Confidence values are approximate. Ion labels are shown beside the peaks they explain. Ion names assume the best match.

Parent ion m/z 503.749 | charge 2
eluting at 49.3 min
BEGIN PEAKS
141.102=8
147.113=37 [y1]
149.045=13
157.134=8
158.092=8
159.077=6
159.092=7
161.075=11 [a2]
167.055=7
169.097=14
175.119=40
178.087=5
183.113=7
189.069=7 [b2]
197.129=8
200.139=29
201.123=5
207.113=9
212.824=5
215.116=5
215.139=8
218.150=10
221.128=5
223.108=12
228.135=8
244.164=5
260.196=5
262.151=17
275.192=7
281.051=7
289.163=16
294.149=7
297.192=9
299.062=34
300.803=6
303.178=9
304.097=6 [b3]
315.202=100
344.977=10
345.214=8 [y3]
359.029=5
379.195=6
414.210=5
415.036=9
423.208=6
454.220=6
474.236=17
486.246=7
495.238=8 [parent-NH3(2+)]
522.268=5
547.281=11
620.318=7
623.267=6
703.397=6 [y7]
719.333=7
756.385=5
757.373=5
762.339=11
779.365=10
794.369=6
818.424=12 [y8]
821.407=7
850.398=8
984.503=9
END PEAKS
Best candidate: GMDASLSPTK - high, 90%
Modified residues: none
Molecular formula: C41H71N11O16S
Bond coverage: 4 of 9
Protein match: Microtubule-actin cross-linking factor 1 (Macf1, D3ZHV2)
Protein positions: 2423-2432
Organism: Rattus norvegicus
Observed mass: 1005.483 Da
Order not fixed by the main ion series: G1-M2, A4-S7, P8-T9

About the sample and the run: Derived from Rattus norvegicus. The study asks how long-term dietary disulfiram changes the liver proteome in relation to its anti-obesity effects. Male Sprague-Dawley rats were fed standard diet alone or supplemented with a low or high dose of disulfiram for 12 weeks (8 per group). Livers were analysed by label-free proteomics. The sample: strain: Sprague-Dawley; material: liver; treatment: disulfiram; dose: 100 mg/kg body weight; medium: standard diet; time: 12 weeks. The peptides come from proteins digested with trypsin. Spectra were acquired by HCD fragmentation; the instrument was Q Exactive.